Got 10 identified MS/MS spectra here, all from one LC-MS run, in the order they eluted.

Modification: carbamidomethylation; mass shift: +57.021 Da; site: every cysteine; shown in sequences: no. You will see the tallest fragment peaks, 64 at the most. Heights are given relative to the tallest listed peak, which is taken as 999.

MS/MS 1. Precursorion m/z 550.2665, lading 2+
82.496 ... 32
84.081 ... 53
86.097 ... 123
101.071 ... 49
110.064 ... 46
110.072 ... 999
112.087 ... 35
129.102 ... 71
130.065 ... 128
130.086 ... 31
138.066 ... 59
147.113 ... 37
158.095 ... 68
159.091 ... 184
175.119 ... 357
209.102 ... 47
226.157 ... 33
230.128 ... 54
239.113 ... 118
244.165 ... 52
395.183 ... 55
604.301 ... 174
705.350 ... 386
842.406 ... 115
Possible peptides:
1) WAHTSVQDR, 98%
Modifications: none | Precursor mass error: -2.0 ppm | Precursor neutral mass: 1098.518 Da
Fragment matches: imm(H) (110.07); y6 (705.35); y1 (175.12); imm(W) (159.09); y5 (604.30); int(HT) (239.11); y7 (842.41); y1-NH3 (158.10); b3 (395.18); a2 (230.13); imm(Q) (101.07); int(AH) (209.10); imm(R-NH3) (112.09)

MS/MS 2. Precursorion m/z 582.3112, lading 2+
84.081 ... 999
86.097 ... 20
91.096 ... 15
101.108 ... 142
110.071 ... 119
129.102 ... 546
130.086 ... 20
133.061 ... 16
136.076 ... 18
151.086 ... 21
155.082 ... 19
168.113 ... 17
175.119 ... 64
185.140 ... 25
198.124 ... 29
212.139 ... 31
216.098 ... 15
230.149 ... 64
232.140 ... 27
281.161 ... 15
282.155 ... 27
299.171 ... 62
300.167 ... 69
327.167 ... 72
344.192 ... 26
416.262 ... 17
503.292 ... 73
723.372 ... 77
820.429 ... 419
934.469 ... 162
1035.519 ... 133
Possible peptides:
1) KTNPGYSAIGR, 99%
Modifications: none | Precursor mass error: -1.4 ppm | Precursor neutral mass: 1162.608 Da
Fragment matches: imm(K-NH3) (84.08); y8 (820.43); y9 (934.47); a1 (101.11); y10 (1035.52); y7 (723.37); y5 (503.29); b3-NH3 (327.17); y1 (175.12); b2 (230.15); b2-H2O (212.14); y2 (232.14); b3 (344.19); imm(L/I) (86.10); int(PG) (155.08); imm(Y) (136.08); y4 (416.26); int(TN) (216.10)

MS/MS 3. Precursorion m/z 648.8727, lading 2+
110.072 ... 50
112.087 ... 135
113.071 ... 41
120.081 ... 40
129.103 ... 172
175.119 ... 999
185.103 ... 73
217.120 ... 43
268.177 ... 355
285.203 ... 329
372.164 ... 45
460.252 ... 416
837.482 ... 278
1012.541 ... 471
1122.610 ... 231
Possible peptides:
1) KRPVLQDVADR, 90%
Modifications: none | Precursor mass error: -0.1 ppm | Precursor neutral mass: 1295.731 Da
Fragment matches: y1 (175.12); y9 (1012.54); y4 (460.25); b2-NH3 (268.18); b2 (285.20); b7 (837.48); b10 (1122.61); imm(R-NH3) (112.09)

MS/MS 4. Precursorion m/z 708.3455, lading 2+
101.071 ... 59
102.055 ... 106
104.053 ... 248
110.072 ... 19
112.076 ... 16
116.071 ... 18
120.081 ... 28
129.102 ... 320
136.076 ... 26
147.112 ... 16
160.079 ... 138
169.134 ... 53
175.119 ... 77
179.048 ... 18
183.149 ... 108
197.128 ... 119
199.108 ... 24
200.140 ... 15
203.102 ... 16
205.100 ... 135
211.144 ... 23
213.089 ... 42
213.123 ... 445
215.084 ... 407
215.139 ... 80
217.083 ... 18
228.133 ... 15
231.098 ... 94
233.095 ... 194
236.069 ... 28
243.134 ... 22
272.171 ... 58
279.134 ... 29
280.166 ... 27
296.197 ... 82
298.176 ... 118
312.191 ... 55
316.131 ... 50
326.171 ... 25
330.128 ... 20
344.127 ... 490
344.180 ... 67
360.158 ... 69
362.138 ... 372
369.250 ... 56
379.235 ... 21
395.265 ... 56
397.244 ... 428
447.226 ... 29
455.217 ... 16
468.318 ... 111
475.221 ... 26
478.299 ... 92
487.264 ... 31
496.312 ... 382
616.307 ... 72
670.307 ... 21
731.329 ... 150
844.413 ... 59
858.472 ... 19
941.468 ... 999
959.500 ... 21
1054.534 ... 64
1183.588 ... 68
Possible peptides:
1) MTELPIDENTPR, 99%
Modifications: none | Precursor mass error: +0.2 ppm | Precursor neutral mass: 1414.676 Da
Fragment matches: y8 (941.47); b3-H2O (344.13); b2-H2O (215.08); b3 (362.14); imm(M) (104.05); b2 (233.10); y6 (731.33); a2 (205.10); int(LP-CO) (183.15); imm(E) (102.06); int(TE) (231.10); int(EL-CO) (215.14); y1 (175.12); y5 (616.31); y10 (1183.59); int(TEL) (344.18); y7 (844.41); y2 (272.17); int(TE-H2O) (213.09); y4 (487.26); a4 (447.23); b4 (475.22); int(PID) (326.17); int(TP) (199.11); int(LP) (211.14); int(EL) (243.13); int(PIDENT) (670.31); int(TE-CO) (203.10)

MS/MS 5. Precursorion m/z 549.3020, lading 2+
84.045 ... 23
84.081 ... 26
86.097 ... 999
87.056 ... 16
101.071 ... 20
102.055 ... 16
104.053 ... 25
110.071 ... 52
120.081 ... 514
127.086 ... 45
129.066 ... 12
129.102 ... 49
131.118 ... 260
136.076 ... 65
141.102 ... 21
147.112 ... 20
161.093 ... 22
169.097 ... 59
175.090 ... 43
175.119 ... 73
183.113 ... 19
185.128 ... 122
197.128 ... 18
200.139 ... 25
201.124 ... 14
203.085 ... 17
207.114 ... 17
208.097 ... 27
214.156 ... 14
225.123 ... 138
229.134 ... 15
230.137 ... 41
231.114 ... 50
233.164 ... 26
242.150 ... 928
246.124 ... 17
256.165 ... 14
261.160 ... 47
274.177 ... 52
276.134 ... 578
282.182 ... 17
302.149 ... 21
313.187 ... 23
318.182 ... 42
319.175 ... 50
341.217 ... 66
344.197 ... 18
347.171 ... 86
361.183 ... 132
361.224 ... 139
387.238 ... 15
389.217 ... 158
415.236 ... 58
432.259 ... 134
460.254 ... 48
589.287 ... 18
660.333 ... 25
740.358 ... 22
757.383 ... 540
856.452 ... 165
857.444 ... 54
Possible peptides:
1) LQVPALDGER, 99%
Modifications: none | Precursor mass error: +1.6 ppm | Precursor neutral mass: 1096.589 Da
Fragment matches: imm(L/I) (86.10); b2 (242.15); y7 (757.38); y8 (856.45); b2-NH3 (225.12); y3 (361.18); int(AL) (185.13); y1 (175.12); b3 (341.22); int(PA) (169.10); y6 (660.33); imm(E-H2O) (84.05); y7-NH3 (740.36); int(PA-CO) (141.10); imm(Q) (101.07); y5 (589.29); int(VP) (197.13); int(PAL) (282.18); imm(E) (102.06); a2 (214.16)

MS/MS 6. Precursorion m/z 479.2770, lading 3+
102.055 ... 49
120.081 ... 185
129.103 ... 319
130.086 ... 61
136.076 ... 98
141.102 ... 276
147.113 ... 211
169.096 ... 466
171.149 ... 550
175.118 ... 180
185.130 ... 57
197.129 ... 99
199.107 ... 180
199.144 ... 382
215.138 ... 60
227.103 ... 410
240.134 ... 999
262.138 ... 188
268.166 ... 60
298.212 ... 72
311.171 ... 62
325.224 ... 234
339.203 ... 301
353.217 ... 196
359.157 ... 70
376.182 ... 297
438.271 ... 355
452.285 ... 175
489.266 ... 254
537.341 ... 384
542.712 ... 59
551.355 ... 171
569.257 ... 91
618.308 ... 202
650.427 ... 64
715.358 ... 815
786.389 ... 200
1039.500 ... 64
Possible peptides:
1) VVVPAAIAPEINDK, 99%
Modifications: none | Precursor mass error: +0.7 ppm | Precursor neutral mass: 1434.809 Da
Fragment matches: int(PAA) (240.13); y6 (715.36); a2 (171.15); int(PA) (169.10); int(PE) (227.10); b6 (537.34); b2 (199.14); y1-H2O (129.10); int(VPAA) (339.20); y3 (376.18); int(PA-CO) (141.10); y4 (489.27); y1 (147.11); y5 (618.31); y7 (786.39); int(PAAI) (353.22); y2 (262.14); int(PE-CO) (199.11); int(VP) (197.13); int(PEIND) (569.26); b3 (298.21); y3-NH3 (359.16); b7 (650.43); y1-NH3 (130.09); int(VPA) (268.17); int(AI) (185.13); imm(E) (102.06)

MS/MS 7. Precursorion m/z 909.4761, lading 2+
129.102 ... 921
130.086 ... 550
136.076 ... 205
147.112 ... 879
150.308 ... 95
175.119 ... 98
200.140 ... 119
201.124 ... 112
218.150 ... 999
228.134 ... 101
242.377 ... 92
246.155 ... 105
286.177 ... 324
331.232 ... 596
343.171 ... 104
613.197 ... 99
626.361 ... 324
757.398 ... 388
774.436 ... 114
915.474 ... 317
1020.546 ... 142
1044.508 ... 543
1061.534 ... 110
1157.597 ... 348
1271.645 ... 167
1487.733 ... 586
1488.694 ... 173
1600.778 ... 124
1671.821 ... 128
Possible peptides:
1) RGELGIMGTELNSELAK, 99%
Modifications: none | Precursor mass error: +1.3 ppm | Precursor neutral mass: 1816.938 Da
Fragment matches: y2 (218.15); y1-H2O (129.10); y1 (147.11); y3 (331.23); b14 (1487.73); y1-NH3 (130.09); b10 (1044.51); b7 (757.40); b11 (1157.60); b6 (626.36); b9 (915.47); b12 (1271.65); b16 (1671.82); b15 (1600.78); y2-H2O (200.14); y7 (774.44); y2-NH3 (201.12); y10 (1061.53); b3 (343.17); int(LN) (228.13)

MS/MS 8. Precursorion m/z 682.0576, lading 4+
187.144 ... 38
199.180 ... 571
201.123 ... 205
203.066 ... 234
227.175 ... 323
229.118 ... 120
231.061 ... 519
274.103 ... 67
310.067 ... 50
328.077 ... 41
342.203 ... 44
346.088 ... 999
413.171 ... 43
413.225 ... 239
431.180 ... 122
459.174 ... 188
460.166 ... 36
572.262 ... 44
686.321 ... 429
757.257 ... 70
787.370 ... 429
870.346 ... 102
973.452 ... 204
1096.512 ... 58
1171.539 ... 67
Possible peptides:
1) DDDILILTADHGCDPTWTGTDHTR, 90%
Modifications: only the fixed ones | Precursor mass error: -2.7 ppm | Precursor neutral mass: 2724.201 Da
Fragment matches: b3 (346.09); int(IL-CO) (199.18); b2 (231.06); y6 (686.32); y7 (787.37); int(IL) (227.18); y3 (413.23); a2 (203.07); int(DI-CO) (201.12); y8 (973.45); b4 (459.17); a4 (431.18); int(DI) (229.12); y10 (1171.54); int(GTD) (274.10); b5 (572.26); int(DIL) (342.20); b3-H2O (328.08)

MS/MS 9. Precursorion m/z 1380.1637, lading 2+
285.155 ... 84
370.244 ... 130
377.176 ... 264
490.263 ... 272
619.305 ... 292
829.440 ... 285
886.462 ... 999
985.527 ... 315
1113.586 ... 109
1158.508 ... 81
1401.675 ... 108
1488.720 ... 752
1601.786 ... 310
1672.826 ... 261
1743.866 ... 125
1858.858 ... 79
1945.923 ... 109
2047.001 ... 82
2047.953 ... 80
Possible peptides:
1) GGLGLAEDTSDAAISCQQVGPIELSDR, 99%
Modifications: only the fixed ones | Precursor mass error: +1.8 ppm | Precursor neutral mass: 2758.313 Da
Fragment matches: y8 (886.46); y13 (1488.72); y9 (985.53); y14 (1601.79); y5 (619.31); y7 (829.44); y4 (490.26); y3 (377.18); y15 (1672.83); y16 (1743.87); y18 (1945.92); y10 (1113.59); y12 (1401.68); b4 (285.16)

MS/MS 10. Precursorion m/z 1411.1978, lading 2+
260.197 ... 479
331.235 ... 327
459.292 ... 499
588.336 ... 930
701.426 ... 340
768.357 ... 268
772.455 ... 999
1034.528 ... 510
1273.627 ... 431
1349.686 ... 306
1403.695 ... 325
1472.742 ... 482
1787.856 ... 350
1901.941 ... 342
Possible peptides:
1) QVIDDAAAHLSEVAQGDDVDAIEQAIK, 90%
Modifications: none | Precursor mass error: +1.2 ppm | Precursor neutral mass: 2820.381 Da
Fragment matches: y7 (772.46); y5 (588.34); b10 (1034.53); y4 (459.29); y14 (1472.74); y2 (260.20); y12 (1273.63); y17 (1787.86); y6 (701.43); y3 (331.24); b14-NH3 (1403.70); b13 (1349.69)

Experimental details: Sample origin: Escherichia coli. The sample: run type: fraction series; material: cells; pool: peptides of all growth temperatures (37°C and 42°C); extract: high pH reversed-phase peptide fraction. The peptides come from proteins digested with trypsin. Mass spectrometer: Q Exactive.